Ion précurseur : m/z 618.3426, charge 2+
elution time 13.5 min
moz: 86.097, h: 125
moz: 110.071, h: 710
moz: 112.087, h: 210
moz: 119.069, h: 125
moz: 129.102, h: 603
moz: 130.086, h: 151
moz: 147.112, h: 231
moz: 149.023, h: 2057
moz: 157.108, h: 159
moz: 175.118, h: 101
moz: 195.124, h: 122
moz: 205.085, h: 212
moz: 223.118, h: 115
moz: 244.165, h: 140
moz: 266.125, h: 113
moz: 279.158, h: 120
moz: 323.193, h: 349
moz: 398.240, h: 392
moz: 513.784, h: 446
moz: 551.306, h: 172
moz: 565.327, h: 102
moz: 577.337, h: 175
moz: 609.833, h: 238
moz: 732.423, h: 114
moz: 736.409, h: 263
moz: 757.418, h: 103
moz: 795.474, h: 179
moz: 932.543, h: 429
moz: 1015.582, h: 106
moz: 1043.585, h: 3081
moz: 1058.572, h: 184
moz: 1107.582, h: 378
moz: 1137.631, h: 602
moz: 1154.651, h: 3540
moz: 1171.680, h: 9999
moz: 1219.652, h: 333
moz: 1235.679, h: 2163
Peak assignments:
L/I immonium 86.097
H immonium 110.071
R-NH3 immonium 112.087
y1-H2O 129.102
y1-NH3 130.086
y1 147.112
y2 244.165
y4 398.240
prec-NH3++ 609.833
y7 795.474
y8 932.543
y9-CH4SO 1015.582
prec 1235.679
Peptide: RM[Oxidation]HLQRPGPK
Estimated probability: 90%
Competing matches: n/a
PTMs: oxidation on M2
Monoisotopic mass: 1234.6717 Da
Precursor error: -0.8 ppm
Share of listed intensity explained: 20%
Measured neutral mass: 1234.671 Da
Order not fixed by the main ion series: R1-M2, L4-R6, P7-G8

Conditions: Taxonomy: Schistosoma mansoni. Experimental condition: material: male posterior third (back end); time: adult, 45 days after mouse infection; sex: male. The sample was digested using trypsin.